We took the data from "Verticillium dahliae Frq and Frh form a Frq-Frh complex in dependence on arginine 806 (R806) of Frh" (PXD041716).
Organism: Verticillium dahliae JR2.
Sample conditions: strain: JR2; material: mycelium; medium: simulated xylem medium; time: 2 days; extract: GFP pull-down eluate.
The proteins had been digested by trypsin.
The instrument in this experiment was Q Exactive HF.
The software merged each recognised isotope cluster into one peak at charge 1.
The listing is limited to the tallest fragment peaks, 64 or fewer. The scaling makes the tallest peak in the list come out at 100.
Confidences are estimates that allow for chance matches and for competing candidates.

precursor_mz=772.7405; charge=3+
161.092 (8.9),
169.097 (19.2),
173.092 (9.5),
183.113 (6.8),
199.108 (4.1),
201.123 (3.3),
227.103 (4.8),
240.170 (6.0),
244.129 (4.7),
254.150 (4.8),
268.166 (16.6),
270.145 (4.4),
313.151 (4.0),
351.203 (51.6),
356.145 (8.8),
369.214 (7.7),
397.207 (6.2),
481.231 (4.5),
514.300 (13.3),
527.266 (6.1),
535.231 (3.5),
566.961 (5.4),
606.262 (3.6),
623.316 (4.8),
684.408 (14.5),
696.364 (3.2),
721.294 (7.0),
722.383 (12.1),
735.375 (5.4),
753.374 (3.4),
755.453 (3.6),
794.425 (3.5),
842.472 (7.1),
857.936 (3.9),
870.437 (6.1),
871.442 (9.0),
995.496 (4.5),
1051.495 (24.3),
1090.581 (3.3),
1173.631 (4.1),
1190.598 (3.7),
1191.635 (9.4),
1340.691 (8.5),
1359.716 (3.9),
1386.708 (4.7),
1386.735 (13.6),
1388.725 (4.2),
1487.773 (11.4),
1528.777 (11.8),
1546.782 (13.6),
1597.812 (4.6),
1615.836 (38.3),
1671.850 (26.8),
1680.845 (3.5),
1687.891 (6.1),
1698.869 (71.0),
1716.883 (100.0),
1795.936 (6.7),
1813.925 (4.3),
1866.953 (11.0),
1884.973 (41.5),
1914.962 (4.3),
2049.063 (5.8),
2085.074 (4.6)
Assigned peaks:
y(2)+ +AA 161.092
y(21)+ 2049.063
b(2)+ +(cam)-LP 268.166
b(3)+ +E 397.207
b(6)+ +EPV 722.383
b(10)+ 1190.598
b(12)+ +PV 1386.735
b(13)+ +T 1487.773
b(15)+ +GA 1615.836
b(16)+ +T 1716.883
b(17)+ +P 1813.925
b(18)+ +A 1884.973
b(20)+ +VT 2085.074
b(13)-H2O++ 735.375
b(15)-H2O+ 1597.812
b(16)-H2O+ 1698.869
b(17)-H2O+ 1795.936
b(18)-H2O+ 1866.953
a(2)+ 240.170
a(3)+ 369.214
int. PA 169.097
int. AT 173.092
int. VT-H2O 183.113
int. TP 199.108
int. VT 201.123
int. PE 227.103
int. TAA 244.129
int. ATP 270.145
int. PEE 356.145
Match: (cam)-LPEEPVNKPEPVTGATPAVTAAA
Estimated confidence: 0.65